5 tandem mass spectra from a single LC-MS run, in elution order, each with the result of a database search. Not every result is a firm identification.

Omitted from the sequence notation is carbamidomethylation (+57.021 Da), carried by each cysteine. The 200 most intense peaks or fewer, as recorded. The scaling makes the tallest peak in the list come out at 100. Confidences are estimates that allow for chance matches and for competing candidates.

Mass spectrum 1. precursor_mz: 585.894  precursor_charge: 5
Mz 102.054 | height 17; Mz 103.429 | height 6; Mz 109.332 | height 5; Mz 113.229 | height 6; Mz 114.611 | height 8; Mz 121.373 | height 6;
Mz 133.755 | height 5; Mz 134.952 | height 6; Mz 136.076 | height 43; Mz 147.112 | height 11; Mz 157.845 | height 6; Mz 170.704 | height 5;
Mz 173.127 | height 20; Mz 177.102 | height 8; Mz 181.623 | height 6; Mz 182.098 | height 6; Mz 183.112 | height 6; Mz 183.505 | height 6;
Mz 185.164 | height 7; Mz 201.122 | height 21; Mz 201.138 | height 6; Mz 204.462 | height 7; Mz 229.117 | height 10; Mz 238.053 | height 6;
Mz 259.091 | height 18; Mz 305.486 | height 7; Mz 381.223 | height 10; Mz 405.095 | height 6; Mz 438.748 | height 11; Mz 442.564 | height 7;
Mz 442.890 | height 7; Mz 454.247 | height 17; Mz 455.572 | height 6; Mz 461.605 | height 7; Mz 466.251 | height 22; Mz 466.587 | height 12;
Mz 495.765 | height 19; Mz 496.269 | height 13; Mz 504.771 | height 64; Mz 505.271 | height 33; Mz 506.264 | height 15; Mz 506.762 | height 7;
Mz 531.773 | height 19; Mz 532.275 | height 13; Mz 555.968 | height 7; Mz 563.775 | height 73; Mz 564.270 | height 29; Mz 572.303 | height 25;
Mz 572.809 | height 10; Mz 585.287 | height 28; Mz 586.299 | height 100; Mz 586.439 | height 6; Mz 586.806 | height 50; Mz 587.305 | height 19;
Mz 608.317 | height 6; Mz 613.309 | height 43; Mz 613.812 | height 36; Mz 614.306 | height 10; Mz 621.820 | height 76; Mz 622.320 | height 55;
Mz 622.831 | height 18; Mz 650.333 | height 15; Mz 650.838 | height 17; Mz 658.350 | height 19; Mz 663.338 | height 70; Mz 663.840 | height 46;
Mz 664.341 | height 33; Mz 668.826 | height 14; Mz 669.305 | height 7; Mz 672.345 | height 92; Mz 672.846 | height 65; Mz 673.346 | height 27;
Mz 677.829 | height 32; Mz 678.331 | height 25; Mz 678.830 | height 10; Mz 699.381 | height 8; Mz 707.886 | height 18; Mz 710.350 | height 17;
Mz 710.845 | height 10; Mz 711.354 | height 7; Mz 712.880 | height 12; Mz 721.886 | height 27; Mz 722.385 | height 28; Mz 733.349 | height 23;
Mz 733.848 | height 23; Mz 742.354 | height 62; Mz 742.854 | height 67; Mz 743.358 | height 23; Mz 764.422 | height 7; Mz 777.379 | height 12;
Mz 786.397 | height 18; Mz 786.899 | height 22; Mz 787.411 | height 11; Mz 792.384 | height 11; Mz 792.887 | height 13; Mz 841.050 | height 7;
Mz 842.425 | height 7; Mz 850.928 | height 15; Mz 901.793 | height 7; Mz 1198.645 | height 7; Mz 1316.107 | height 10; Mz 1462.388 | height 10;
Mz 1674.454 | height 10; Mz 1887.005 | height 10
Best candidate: RSRGFGFVTYATVEEVDAAM[Oxidation]NARPHK
Est. probability: 90%
Modifications: oxidation on M20
Backbone bonds with an ion: 11 of 25
Fragment ions:
mz,ion
102.05,immonium E
136.08,immonium Y
147.11,y1
173.13,VT-CO internal
183.11,VT-H2O internal
201.12,VT internal
229.12,VE internal
259.09,EE internal
381.22,y3
454.25,b8++
495.77,b9-H2O++
496.27,b9-H2O++ 13C
504.77,b9++
505.27,b9++ 13C
506.26,y9++
506.76,y9++ 13C
531.77,y10-CH4SO++
532.28,y10-CH4SO++ 13C
563.78,y10++
613.31,y11++
613.81,y11++ 13C
621.82,b11++
622.32,b11++ 13C
663.34,b12-H2O++
663.84,b12-H2O++ 13C
664.34,b12-H2O++ 13C2
668.83,y12-H2O++
672.35,b12++
672.85,b12++ 13C
673.35,b12++ 13C2
677.83,y12++
678.33,y12++ 13C
678.83,y12++ 13C2
710.35,y13-CH4SO++
710.85,y13-CH4SO++ 13C
711.35,y13-CH4SO++ 13C2
712.88,b13-H2O++
721.89,b13++
722.39,b13++ 13C
733.35,y13-H2O++
733.85,y13-NH3++
742.35,y13++
742.85,y13++ 13C
743.36,y13++ 13C2
786.40,b14++
786.90,b14++ 13C
850.93,b15++

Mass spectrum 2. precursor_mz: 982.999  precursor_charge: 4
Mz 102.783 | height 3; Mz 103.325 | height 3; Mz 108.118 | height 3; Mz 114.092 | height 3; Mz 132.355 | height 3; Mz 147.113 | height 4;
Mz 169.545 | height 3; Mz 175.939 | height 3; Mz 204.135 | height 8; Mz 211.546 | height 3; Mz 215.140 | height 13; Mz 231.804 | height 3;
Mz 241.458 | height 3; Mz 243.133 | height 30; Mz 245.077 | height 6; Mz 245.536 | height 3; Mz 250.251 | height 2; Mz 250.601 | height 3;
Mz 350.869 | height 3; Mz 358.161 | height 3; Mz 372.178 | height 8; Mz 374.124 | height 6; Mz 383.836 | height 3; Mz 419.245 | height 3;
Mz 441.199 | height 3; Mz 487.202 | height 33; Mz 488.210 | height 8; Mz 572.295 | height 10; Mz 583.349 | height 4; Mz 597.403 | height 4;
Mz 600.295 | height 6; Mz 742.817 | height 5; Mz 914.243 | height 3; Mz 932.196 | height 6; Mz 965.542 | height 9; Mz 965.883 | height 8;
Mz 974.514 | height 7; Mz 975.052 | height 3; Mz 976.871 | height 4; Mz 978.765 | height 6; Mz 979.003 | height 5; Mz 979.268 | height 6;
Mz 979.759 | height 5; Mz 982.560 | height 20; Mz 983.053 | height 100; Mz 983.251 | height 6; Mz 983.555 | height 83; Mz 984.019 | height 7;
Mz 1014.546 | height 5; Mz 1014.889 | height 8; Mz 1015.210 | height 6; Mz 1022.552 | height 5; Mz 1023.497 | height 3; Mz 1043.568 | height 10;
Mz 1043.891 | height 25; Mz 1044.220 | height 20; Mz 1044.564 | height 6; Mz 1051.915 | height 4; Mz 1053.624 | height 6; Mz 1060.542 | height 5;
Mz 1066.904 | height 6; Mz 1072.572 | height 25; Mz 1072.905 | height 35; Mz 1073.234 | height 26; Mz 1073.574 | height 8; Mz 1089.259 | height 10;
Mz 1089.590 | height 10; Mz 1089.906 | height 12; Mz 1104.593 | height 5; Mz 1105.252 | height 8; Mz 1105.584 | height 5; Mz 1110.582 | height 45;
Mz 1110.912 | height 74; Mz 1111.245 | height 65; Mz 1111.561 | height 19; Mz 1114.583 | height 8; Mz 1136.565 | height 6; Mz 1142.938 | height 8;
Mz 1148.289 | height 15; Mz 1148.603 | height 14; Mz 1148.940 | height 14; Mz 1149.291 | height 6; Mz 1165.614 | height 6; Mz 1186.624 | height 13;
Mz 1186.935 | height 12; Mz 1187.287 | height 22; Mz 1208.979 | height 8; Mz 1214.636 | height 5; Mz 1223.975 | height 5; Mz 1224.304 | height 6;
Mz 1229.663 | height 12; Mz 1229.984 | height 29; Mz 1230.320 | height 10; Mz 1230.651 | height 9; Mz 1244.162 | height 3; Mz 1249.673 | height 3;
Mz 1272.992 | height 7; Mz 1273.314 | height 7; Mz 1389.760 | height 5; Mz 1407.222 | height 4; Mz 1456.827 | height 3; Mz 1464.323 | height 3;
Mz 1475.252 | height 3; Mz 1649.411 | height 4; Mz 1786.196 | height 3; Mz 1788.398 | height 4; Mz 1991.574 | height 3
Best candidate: LEEDINSSM[Oxidation]TNSTAASRPPVTLRLVVPATQCGSLIGK
Est. probability: 90%
Modifications: oxidation on M9
Backbone bonds with an ion: 11 of 36
Species: Homo sapiens
Fragment ions:
mz,ion
147.11,y1
204.14,y2
215.14,a2
243.13,b2
358.16,EDI internal
372.18,b3
374.12,EED internal
487.20,b4
572.30,a5
600.30,b5
965.54,y28+++
965.88,y28+++ 13C
978.77,p-NH3++++
1014.55,y29+++
1014.89,y29+++ 13C
1043.57,y30+++
1053.62,y20++
1072.57,y31+++
1072.91,y31+++ 13C
1073.23,y31+++ 13C2
1073.57,y31+++ 13C3
1110.58,y32+++
1110.91,y32+++ 13C
1111.25,y32+++ 13C2
1114.58,y11-NH3
1148.29,y33+++
1186.62,y34+++
1229.66,y35+++
1475.25,b28-NH3++

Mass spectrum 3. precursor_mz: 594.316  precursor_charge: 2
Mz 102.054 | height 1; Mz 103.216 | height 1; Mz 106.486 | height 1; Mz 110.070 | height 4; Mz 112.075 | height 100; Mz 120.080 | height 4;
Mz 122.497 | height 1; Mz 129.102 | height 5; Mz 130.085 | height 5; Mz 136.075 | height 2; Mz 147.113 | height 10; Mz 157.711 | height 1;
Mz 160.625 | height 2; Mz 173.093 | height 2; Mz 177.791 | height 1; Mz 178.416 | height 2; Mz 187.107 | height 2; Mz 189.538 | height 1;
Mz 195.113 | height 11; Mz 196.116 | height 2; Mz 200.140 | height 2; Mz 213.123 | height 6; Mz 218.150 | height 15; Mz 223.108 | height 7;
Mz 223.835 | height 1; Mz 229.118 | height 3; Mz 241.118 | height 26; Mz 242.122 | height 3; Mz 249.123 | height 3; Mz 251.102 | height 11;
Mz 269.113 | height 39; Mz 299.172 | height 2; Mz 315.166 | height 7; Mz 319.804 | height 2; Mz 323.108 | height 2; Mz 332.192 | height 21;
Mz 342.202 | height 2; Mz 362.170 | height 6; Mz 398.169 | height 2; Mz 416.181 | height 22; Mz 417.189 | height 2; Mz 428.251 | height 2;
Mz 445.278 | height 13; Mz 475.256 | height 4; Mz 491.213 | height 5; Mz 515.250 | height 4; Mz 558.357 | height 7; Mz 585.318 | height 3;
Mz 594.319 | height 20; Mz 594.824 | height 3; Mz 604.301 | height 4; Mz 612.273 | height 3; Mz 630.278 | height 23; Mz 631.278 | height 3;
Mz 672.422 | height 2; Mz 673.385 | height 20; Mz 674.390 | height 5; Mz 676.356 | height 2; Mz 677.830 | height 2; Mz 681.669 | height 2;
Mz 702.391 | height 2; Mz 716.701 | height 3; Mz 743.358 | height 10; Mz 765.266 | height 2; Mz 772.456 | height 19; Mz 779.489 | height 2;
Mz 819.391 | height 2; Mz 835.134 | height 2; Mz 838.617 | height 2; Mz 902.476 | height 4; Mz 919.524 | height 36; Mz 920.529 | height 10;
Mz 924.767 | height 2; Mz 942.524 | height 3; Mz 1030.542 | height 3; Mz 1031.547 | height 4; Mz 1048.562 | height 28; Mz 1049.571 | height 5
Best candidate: [Acetyl]-PEFVDIINAK
Est. probability: 99%
Modifications: acetylation on the N-terminus
Backbone bonds with an ion: 9 of 9
Species: Homo sapiens
Fragment ions:
mz,ion
102.05,immonium E
112.08,a1
120.08,immonium F
129.10,y1-H2O
130.09,y1-NH3
147.11,y1
200.14,y2-H2O
218.15,y2
229.12,DI internal
241.12,a2
242.12,a2 13C
251.10,b2-H2O
269.11,b2
299.17,INA internal
315.17,y3-NH3
332.19,y3
342.20,DII internal
362.17,FVD internal
398.17,b3-H2O
416.18,b3
428.25,y4-NH3
445.28,y4
475.26,FVDI internal
491.21,EFVD internal
515.25,b4
558.36,y5
585.32,p-H2O++
594.32,p++
594.82,p++ 13C
630.28,b5
631.28,b5 13C
673.39,y6
674.39,y6 13C
743.36,b6
772.46,y7
919.52,y8
920.53,y8 13C
1031.55,y9-NH3
1048.56,y9
1049.57,y9 13C

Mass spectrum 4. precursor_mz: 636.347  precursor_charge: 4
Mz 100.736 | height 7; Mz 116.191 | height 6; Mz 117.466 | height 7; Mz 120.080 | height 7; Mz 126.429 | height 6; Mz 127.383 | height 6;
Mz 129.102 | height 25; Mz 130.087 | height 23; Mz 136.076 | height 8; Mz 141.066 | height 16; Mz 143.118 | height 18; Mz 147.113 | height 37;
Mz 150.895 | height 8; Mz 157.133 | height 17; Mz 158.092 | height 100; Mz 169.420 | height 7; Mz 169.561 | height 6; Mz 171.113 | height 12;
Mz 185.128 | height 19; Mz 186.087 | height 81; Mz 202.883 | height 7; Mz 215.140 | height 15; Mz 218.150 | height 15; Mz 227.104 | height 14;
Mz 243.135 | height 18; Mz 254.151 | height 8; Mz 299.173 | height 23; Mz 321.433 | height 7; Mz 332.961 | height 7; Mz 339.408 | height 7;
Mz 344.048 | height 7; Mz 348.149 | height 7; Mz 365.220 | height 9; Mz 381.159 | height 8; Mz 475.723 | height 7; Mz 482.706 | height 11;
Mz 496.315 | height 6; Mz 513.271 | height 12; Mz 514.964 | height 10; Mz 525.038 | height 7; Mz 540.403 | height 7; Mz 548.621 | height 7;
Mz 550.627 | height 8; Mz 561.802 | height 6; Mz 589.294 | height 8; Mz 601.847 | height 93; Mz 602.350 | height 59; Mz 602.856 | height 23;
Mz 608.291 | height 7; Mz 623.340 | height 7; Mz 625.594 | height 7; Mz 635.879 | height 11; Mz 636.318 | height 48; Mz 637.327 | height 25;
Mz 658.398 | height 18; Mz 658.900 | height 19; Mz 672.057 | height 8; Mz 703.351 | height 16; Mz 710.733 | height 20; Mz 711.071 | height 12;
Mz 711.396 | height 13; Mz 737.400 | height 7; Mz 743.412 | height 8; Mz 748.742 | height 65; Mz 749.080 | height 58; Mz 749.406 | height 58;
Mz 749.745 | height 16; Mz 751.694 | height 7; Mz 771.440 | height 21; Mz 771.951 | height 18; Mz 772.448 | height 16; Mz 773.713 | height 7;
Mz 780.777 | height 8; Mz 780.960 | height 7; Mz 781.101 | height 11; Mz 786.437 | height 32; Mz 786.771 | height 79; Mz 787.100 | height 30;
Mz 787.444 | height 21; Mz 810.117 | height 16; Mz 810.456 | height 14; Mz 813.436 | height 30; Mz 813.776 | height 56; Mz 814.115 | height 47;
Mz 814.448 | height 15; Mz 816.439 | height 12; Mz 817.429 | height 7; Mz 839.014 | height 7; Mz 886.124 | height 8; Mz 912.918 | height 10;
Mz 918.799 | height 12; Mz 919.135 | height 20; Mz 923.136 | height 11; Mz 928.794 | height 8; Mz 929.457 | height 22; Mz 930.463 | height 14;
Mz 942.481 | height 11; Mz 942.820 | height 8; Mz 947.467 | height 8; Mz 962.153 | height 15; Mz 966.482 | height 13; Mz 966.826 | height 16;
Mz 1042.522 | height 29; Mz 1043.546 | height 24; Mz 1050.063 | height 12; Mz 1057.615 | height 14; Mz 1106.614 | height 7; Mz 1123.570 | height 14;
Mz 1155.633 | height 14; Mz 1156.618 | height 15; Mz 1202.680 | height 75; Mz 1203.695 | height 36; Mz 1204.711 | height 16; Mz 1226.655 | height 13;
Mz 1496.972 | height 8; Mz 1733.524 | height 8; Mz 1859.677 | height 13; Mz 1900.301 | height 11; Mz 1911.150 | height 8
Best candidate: NALNGIRFDPEIPQTLRLEFAK
Est. probability: 90%
Modifications: none
Backbone bonds with an ion: 10 of 21
Species: Homo sapiens
Fragment ions:
mz,ion
120.08,immonium F
129.10,y1-H2O
130.09,y1-NH3
147.11,y1
158.09,a2
186.09,b2
218.15,y2
299.17,b3
365.22,y3
601.85,y10++
602.35,y10++ 13C
602.86,y10++ 13C2
658.40,y11++
658.90,y11++ 13C
710.73,y18+++
711.07,y18+++ 13C
748.74,y19+++
749.08,y19+++ 13C
771.44,y13++
786.44,y20+++
786.77,y20+++ 13C
787.10,y20+++ 13C2
810.12,y21+++
810.46,y21+++ 13C
1202.68,y10

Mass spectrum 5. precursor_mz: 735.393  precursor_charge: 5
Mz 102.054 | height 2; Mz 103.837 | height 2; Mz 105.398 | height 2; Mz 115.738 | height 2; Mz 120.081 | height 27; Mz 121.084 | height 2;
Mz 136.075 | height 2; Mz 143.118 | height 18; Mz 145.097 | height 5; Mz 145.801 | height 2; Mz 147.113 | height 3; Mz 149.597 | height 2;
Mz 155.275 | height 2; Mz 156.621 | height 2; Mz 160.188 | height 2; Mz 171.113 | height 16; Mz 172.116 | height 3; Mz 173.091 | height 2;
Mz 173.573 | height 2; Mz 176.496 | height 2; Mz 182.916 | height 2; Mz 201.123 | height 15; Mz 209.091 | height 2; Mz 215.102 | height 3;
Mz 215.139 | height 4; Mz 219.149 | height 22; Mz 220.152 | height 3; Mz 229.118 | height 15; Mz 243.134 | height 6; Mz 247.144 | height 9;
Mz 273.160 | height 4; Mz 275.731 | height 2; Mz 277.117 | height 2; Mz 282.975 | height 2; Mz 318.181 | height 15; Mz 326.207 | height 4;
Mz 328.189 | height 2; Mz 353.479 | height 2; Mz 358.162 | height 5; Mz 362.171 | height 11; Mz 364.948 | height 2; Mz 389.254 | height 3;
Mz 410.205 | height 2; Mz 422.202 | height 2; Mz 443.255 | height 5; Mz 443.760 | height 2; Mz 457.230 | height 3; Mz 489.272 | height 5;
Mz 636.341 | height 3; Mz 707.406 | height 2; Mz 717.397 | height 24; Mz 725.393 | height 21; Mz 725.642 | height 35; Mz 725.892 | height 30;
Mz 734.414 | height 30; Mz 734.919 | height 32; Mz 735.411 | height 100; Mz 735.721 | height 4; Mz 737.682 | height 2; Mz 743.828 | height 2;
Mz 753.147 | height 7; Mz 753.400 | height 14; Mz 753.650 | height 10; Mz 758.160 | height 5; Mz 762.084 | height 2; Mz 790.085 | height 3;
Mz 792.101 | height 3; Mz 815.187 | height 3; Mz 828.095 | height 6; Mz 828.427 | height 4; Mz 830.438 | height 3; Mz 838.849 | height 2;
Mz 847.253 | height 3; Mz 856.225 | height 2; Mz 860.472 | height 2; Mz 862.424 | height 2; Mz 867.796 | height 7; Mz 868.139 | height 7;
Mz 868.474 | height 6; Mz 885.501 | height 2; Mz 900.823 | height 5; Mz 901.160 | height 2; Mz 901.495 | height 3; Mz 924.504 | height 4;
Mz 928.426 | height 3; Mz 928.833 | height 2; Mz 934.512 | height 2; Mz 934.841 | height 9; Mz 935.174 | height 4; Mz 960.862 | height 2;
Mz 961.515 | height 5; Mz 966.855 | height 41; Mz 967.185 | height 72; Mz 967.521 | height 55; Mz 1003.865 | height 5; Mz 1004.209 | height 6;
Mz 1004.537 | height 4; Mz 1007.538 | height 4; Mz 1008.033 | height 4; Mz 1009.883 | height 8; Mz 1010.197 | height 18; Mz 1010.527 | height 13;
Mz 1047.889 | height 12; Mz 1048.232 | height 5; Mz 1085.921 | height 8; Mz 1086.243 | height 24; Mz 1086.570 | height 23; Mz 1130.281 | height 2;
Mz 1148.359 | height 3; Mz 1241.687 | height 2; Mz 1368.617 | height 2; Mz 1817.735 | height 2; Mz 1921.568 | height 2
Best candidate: AVFVDLEPTVIDEVRTGTYRQLFHPEQLITGK via the M+1 peak
Est. probability: 80%
Alternatives: AVFVDLEPTVIDEVRTGTYRQ[Deamidated]LFHPEQLITGK (5%)
The 1 Da shift has two readings: isotope or deamidation.
Fragment ions, assuming the first:
mz,ion
102.05,immonium E
120.08,immonium F
121.08,immonium F 13C
136.08,immonium Y
143.12,a2
147.11,y1
171.11,b2
172.12,b2 13C
201.12,y4-NH3++
318.18,b3
328.19,VDL internal
358.16,DLE internal
362.17,FVD internal
443.26,y8++
443.76,y8++ 13C
457.23,VDLE internal
867.80,y22+++
868.14,y22+++ 13C
868.47,y22+++ 13C2
885.50,y8
900.82,y23+++
901.16,y23+++ 13C
901.50,y23+++ 13C2
934.51,y24+++
934.84,y24+++ 13C
935.17,y24+++ 13C2
966.86,y25+++
967.19,y25+++ 13C
967.52,y25+++ 13C2
1009.88,y26+++
1047.89,b27+++
1048.23,b27+++ 13C
1085.92,y28+++

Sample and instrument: Sample from Homo sapiens. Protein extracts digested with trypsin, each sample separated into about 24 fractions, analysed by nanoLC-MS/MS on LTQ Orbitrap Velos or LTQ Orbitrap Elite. Enzyme used for proteolysis: trypsin. The fragmentation method was HCD.